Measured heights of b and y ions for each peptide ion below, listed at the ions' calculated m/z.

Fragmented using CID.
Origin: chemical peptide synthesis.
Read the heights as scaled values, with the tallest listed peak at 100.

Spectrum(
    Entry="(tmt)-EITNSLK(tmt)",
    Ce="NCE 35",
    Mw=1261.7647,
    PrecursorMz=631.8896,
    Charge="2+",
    data=[(359.213, 85.01, "b1"), (376.276, 60.99, "y1"), (472.297, 47.00, "b2"), (489.360, 25.00, "y2"), (573.345, 30.00, "b3"), (576.392, 33.01, "y3"), (687.387, 25.00, "b4"), (690.435, 41.99, "y4"), (774.419, 36.01, "b5"), (791.482, 100.00, "y5"), (887.504, 33.01, "b6"), (904.567, 83.01, "y6")]
)

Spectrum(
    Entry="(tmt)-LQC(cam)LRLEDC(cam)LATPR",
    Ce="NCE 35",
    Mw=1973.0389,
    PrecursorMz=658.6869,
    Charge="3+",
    data=[(272.172, 3.00, "y2"), (343.254, 5.00, "b1"), (373.219, 2.00, "y3"), (444.257, 5.00, "y4"), (450.768, 12.00, "b5++"), (471.313, 5.00, "b2"), (507.310, 1.00, "b6++"), (537.766, 2.00, "y9++"), (557.341, 7.00, "y5"), (571.831, 18.99, "b7++"), (615.817, 4.00, "y10++"), (629.345, 100.00, "b8++"), (631.344, 8.00, "b3"), (672.359, 3.00, "y11++"), (709.360, 9.00, "b9++"), (717.371, 56.98, "y6"), (744.428, 6.00, "b4"), (752.374, 7.00, "y12++"), (765.902, 9.00, "b10++"), (801.421, 22.00, "b11++"), (816.403, 12.00, "y13++"), (832.398, 12.00, "y7"), (851.945, 22.00, "b12++"), (900.529, 11.00, "b5"), (961.441, 5.00, "y8"), (1074.525, 7.00, "y9")]
)

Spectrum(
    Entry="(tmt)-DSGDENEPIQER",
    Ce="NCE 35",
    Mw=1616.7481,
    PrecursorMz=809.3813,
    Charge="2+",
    data=[(304.162, 1.00, "y2"), (345.197, 23.00, "b1"), (432.229, 9.00, "b2"), (489.251, 5.00, "b3"), (545.304, 1.00, "y4"), (604.278, 100.00, "b4"), (642.357, 97.02, "y5"), (733.320, 23.00, "b5"), (771.400, 11.00, "y6"), (847.363, 18.99, "b6"), (885.442, 30.00, "y7"), (976.406, 97.02, "b7"), (1014.485, 91.99, "y8"), (1073.458, 4.00, "b8"), (1129.512, 4.00, "y9"), (1186.542, 28.00, "b9"), (1273.566, 35.01, "y11"), (1314.601, 7.00, "b10"), (1443.644, 18.99, "b11")]
)

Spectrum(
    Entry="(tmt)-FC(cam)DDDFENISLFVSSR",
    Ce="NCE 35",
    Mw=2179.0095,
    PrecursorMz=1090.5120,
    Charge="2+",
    data=[(349.183, 7.00, "y3"), (377.239, 10.00, "b1"), (448.251, 4.00, "y4"), (537.269, 8.00, "b2"), (595.320, 10.00, "y5"), (652.296, 54.98, "b3"), (708.404, 7.00, "y6"), (767.323, 62.01, "b4"), (795.436, 23.00, "y7"), (882.350, 100.00, "b5"), (908.520, 10.00, "y8"), (1022.563, 33.01, "y9"), (1029.418, 17.00, "b6"), (1151.605, 11.00, "y10"), (1158.461, 28.00, "b7"), (1272.504, 27.00, "b8"), (1298.674, 93.99, "y11"), (1385.588, 18.99, "b9"), (1413.701, 56.98, "y12"), (1472.620, 7.00, "b10"), (1528.728, 48.00, "y13"), (1585.704, 7.00, "b11"), (1643.755, 7.00, "y14"), (1732.773, 6.00, "b12"), (1803.785, 12.00, "y15"), (1831.841, 6.00, "b13")]
)

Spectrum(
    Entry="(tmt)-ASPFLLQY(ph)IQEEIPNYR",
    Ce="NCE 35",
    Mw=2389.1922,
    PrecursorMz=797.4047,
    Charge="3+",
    data=[(338.182, 2.00, "y2"), (388.239, 2.00, "b2"), (452.225, 1.00, "y3"), (485.292, 3.00, "b3"), (524.757, 1.00, "y8++"), (549.278, 100.00, "y4"), (581.299, 2.00, "y9++"), (632.361, 7.00, "b4"), (662.362, 18.01, "y5"), (702.813, 2.00, "y10++"), (745.445, 11.00, "b5"), (766.843, 12.00, "y11++"), (791.405, 2.00, "y6"), (823.385, 1.00, "y12++"), (858.529, 12.00, "b6"), (879.927, 1.00, "y13++"), (920.447, 7.00, "y7"), (953.461, 1.00, "y14++"), (986.587, 9.00, "b7"), (1045.503, 1.00, "y16++"), (1048.506, 4.00, "y8"), (1161.590, 1.00, "y9"), (1229.617, 5.00, "b8"), (1342.701, 12.00, "b9"), (1470.760, 6.00, "b10")]
)

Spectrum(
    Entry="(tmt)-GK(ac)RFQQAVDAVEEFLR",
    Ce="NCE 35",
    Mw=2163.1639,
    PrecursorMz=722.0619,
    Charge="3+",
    data=[(288.203, 1.00, "y2"), (307.203, 1.00, "b3++"), (435.271, 9.00, "y3"), (444.766, 5.00, "b5++"), (457.297, 2.00, "b2"), (489.748, 2.00, "y8++"), (508.796, 12.00, "b6++"), (544.314, 15.00, "b7++"), (564.314, 14.00, "y4"), (593.848, 14.00, "b8++"), (613.398, 2.00, "b3"), (651.362, 100.00, "b9++"), (686.880, 28.00, "b10++"), (693.357, 11.00, "y5"), (702.859, 4.00, "y12++"), (736.415, 15.00, "b11++"), (760.467, 2.00, "b4"), (776.394, 1.00, "y13++"), (792.425, 8.00, "y6"), (800.936, 36.01, "b12++"), (854.444, 2.00, "y14++"), (863.462, 37.99, "y7"), (865.457, 50.00, "b13++"), (888.525, 2.00, "b5"), (939.497, 16.00, "y15++"), (978.489, 16.00, "y8"), (995.533, 10.00, "b15++"), (1016.584, 1.00, "b6"), (1077.557, 6.00, "y9"), (1087.621, 1.00, "b7"), (1148.595, 7.00, "y10"), (1186.689, 1.00, "b8"), (1276.653, 1.00, "y11")]
)

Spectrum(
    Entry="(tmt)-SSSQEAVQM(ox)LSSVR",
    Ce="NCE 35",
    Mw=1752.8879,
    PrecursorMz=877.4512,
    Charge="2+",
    data=[(748.367, 100.00, "b5"), (819.405, 50.00, "b6"), (836.429, 100.00, "y7"), (918.473, 50.00, "b7")]
)

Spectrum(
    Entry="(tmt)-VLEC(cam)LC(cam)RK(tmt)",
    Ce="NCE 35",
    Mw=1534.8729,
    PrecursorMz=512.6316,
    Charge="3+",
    data=[(266.692, 2.08, "y2++"), (329.239, 20.84, "b1"), (346.707, 4.17, "y3++"), (376.276, 43.75, "y1"), (403.249, 6.25, "y4++"), (442.323, 22.91, "b2"), (483.265, 100.00, "y5++"), (547.786, 10.42, "y6++"), (571.365, 68.75, "b3"), (580.810, 16.66, "b7++"), (604.328, 60.40, "y7++"), (692.407, 14.59, "y3"), (731.396, 37.50, "b4"), (844.480, 20.84, "b5"), (1004.511, 4.17, "b6")]
)

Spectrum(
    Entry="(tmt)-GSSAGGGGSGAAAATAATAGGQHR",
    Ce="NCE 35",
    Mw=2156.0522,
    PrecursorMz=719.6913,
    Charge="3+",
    data=[(312.178, 9.83, "y2"), (313.162, 4.92, "y6++"), (363.686, 1.64, "y7++"), (374.224, 4.92, "b2"), (399.204, 4.92, "y8++"), (434.723, 14.76, "y9++"), (440.236, 6.56, "y3"), (461.256, 3.28, "b3"), (485.247, 19.67, "y10++"), (497.258, 27.87, "y4"), (520.765, 9.83, "y11++"), (532.293, 16.40, "b4"), (554.279, 100.00, "y5"), (556.284, 14.76, "y12++"), (589.314, 16.40, "b5"), (591.802, 14.76, "y13++"), (625.316, 57.38, "y6"), (627.321, 16.40, "y14++"), (646.336, 31.15, "b6"), (655.832, 3.28, "y15++"), (703.357, 14.76, "b7"), (726.364, 39.34, "y7"), (727.858, 3.28, "y17++"), (756.369, 1.64, "y18++"), (760.379, 16.40, "b8"), (784.880, 1.64, "y19++"), (797.401, 95.08, "y8"), (813.391, 3.28, "y20++"), (847.411, 8.20, "b9"), (848.909, 3.28, "y21++"), (868.438, 54.12, "y9"), (892.425, 1.64, "y22++"), (904.432, 8.20, "b10"), (935.941, 3.28, "y23++"), (969.486, 62.29, "y10"), (975.469, 22.96, "b11"), (991.978, 39.34, "b23++"), (1040.523, 31.15, "y11"), (1046.506, 19.67, "b12"), (1111.560, 18.04, "y12"), (1117.544, 24.58, "b13"), (1182.597, 8.20, "y13"), (1188.581, 16.40, "b14"), (1289.628, 3.28, "b15"), (1360.665, 3.28, "b16"), (1431.703, 3.28, "b17")]
)

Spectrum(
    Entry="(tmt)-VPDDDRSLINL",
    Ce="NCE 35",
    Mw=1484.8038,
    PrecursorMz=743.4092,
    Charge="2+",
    data=[(329.239, 47.00, "b1"), (426.291, 1.00, "b2"), (464.240, 4.00, "b6++"), (472.313, 1.00, "y4"), (507.756, 7.00, "b7++"), (541.318, 41.99, "b3"), (559.345, 2.00, "y5"), (564.298, 8.00, "b8++"), (579.293, 6.00, "y10++"), (620.840, 17.00, "b9++"), (656.345, 50.98, "b4"), (677.862, 39.99, "b10++"), (715.446, 54.00, "y6"), (771.372, 16.00, "b5"), (830.473, 64.99, "y7"), (927.473, 3.00, "b6"), (945.500, 50.98, "y8"), (1014.505, 2.00, "b7"), (1060.527, 5.00, "y9"), (1127.589, 1.00, "b8"), (1157.580, 100.00, "y10"), (1240.673, 2.00, "b9")]
)

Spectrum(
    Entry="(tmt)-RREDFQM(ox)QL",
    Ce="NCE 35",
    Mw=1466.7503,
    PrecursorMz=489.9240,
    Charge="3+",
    data=[(271.690, 14.00, "b2++"), (393.725, 100.00, "b4++"), (407.196, 6.00, "y3"), (467.259, 6.00, "b5++"), (531.288, 15.99, "b6++"), (604.806, 25.99, "b7++"), (668.835, 67.98, "b8++"), (682.323, 10.00, "y5")]
)

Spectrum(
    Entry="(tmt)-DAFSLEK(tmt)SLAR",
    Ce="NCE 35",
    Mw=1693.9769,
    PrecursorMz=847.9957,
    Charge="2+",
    data=[(345.197, 10.00, "b1"), (359.240, 1.00, "y3"), (402.269, 3.00, "y5++"), (416.234, 6.00, "b2"), (446.272, 2.00, "y4"), (563.303, 6.00, "b3"), (566.848, 2.00, "y8++"), (625.363, 3.00, "b7++"), (640.382, 3.00, "y9++"), (650.335, 5.00, "b4"), (668.879, 5.00, "b8++"), (675.901, 100.00, "y10++"), (725.421, 9.00, "b9++"), (760.940, 14.00, "b10++"), (763.419, 4.00, "b5"), (803.530, 21.00, "y5"), (892.461, 13.00, "b6"), (932.573, 5.00, "y6"), (1045.657, 5.00, "y7"), (1132.689, 11.00, "y8"), (1249.719, 2.00, "b7"), (1279.757, 7.00, "y9"), (1336.751, 1.00, "b8"), (1350.794, 10.00, "y10"), (1449.835, 2.00, "b9"), (1520.872, 8.00, "b10")]
)

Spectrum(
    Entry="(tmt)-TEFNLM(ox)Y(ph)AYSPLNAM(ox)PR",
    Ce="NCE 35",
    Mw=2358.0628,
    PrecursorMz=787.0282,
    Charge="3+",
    data=[(272.172, 12.68, "y2"), (302.647, 2.82, "y5++"), (331.218, 2.82, "b1"), (359.189, 4.23, "y6++"), (407.716, 35.21, "y7++"), (419.207, 14.08, "y3"), (451.232, 15.49, "y8++"), (460.260, 2.82, "b2"), (490.244, 16.90, "y4"), (532.763, 5.64, "y9++"), (568.282, 4.23, "y10++"), (604.287, 52.13, "y5"), (607.329, 11.27, "b3"), (689.797, 12.68, "y11++"), (717.371, 19.72, "y6"), (721.372, 25.36, "b4"), (763.314, 23.95, "y12++"), (814.424, 100.00, "y7"), (819.856, 5.64, "y13++"), (834.456, 19.72, "b5"), (876.878, 2.82, "y14++"), (901.456, 78.89, "y8"), (950.412, 4.23, "y15++"), (981.491, 15.49, "b6"), (1014.933, 2.82, "y16++"), (1064.519, 30.98, "y9"), (1135.556, 8.45, "y10"), (1224.521, 5.64, "b7"), (1295.558, 22.54, "b8"), (1378.586, 1.41, "y11"), (1458.621, 12.68, "b9"), (1545.653, 9.86, "b10")]
)